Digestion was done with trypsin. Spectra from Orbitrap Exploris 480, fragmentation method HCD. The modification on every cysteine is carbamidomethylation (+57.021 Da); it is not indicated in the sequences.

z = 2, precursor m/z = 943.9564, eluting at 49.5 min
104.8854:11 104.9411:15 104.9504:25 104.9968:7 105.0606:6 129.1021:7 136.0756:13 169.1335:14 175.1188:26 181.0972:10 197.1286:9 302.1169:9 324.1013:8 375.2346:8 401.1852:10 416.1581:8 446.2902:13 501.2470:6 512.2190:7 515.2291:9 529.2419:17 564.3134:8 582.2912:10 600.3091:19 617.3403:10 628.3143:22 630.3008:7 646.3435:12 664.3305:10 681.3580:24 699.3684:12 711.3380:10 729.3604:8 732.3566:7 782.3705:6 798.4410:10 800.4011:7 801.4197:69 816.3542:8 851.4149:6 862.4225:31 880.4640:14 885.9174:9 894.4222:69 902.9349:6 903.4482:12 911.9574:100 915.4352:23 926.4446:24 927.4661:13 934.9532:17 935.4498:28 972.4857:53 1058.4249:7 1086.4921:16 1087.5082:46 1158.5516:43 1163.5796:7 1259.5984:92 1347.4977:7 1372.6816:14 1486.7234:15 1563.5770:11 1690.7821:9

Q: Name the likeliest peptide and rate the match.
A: VPGM(ox)NITADGNPSGNATVR (almost certain)

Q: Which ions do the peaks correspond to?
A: y1 +R = 175.12, y3 +TV = 375.23, y6 +GNA = 617.34, y8 +PS = 801.42, y10 +GN = 972.49, y11 +D = 1087.51, y12 +A = 1158.55, y13 +T = 1259.60, y13++ = 630.30, y14 +I = 1372.68, y15 +N = 1486.72, y17 +GM(ox) = 1690.78, y18++ +P = 894.42, b2 +VP = 197.13, b4 +GM(ox) = 401.19, b5 +N = 515.23, b6 +I = 628.31, b7 +T = 729.36, b8 +A = 800.40, b11 +DGN = 1086.49, y6-NH3 = 600.31, y18-CH4SO++ = 862.42, b6-CH4SO = 564.31, a2 = 169.13, precursor-CH4SO++ = 911.96, precursor-H2O++ = 934.95, precursor-NH3++ = 935.45, int. PGM(ox) = 302.12, int. PGM(ox)N = 416.16, int. PGM(ox)NI = 529.24

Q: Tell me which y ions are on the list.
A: y1, y3, y6, y8, y10, y11, y12, y13, y14, y15, y17 and y18.

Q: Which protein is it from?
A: Ferric enterobactin receptor (pfeA_2, A0A6N2VIB1, Bacteroides intestinalis), residues 146 to 164; the same sequence is also encoded elsewhere (other genes: 7).

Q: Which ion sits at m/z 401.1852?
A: That peak, m/z 401.1852, is b4: the first 4 residues (VPGM), charge 1+.